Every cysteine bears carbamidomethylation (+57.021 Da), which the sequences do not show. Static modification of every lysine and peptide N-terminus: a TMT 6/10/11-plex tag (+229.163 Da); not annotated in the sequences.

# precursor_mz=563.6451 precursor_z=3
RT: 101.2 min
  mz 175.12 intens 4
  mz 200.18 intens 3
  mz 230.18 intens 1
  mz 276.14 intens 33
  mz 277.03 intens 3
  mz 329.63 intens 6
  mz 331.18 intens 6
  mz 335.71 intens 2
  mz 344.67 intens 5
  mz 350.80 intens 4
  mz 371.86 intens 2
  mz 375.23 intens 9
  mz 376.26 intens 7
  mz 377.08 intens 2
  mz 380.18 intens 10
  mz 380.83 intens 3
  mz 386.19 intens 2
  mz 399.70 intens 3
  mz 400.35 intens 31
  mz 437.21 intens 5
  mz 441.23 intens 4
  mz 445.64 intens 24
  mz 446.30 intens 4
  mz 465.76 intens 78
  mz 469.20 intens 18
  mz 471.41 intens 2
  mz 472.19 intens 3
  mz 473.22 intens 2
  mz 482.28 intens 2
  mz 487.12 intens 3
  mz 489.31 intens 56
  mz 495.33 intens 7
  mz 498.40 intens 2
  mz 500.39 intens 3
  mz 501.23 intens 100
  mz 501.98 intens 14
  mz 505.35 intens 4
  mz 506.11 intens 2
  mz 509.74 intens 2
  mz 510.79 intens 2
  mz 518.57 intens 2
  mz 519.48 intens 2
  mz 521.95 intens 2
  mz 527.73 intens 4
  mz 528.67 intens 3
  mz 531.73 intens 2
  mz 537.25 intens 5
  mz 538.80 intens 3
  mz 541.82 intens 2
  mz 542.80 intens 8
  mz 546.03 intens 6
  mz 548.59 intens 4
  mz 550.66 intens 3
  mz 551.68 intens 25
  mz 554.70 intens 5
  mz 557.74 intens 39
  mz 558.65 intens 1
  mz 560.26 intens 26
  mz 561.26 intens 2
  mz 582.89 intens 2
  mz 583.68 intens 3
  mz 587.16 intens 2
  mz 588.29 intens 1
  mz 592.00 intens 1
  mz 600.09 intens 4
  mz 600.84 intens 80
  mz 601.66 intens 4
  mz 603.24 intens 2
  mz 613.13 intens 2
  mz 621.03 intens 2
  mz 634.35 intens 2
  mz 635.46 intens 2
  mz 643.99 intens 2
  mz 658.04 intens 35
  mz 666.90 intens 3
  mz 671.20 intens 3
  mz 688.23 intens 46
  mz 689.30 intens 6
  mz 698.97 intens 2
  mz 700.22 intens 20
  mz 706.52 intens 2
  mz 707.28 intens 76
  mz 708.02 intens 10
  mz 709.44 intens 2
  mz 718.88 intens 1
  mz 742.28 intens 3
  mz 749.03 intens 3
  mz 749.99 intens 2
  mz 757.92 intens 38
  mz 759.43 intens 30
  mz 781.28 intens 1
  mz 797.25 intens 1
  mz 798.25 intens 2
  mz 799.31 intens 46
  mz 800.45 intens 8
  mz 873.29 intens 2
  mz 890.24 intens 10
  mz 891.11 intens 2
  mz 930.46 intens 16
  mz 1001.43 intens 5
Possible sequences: {"DIELVMAQANVTR": "confident"}
Elemental formula: C69[13C]4H126N19[15N]O23S | Monoisotopic mass: 1687.9130 Da | Mass error: +0.3 ppm | Bond coverage: 10 of 12 | Observed mass: 1687.913 Da
Fragment annotation: y1 = 175.12, y2 = 276.14, y3 = 375.23, y4 = 489.31, y5 = 560.26, y6 = 688.23, y6²⁺ = 344.67, y7 = 759.43, y7²⁺ = 380.18, y8 = 890.24, y8²⁺ = 445.64, y9²⁺ = 495.33, y10²⁺ = 551.68, b4 = 700.22, b5 = 799.31, b5²⁺ = 400.35, b6 = 930.46, b6²⁺ = 465.76, b7 = 1001.43, b7²⁺ = 501.23, b9²⁺ = 600.84, b10²⁺ = 658.04, b11²⁺ = 707.28, b12²⁺ = 757.92, y10-H2O²⁺ = 542.80, parent-H2O³⁺ = 557.74, y5+i = 561.26, y6+i = 689.30, b5+i = 800.45, y8+i = 891.11

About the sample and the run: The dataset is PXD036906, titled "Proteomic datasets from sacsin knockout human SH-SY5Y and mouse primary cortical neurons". Species sampled: Mus musculus. For digestion, trypsin was used. Note that fragmentation was by CID. Fragment tolerance: 0.5 m/z.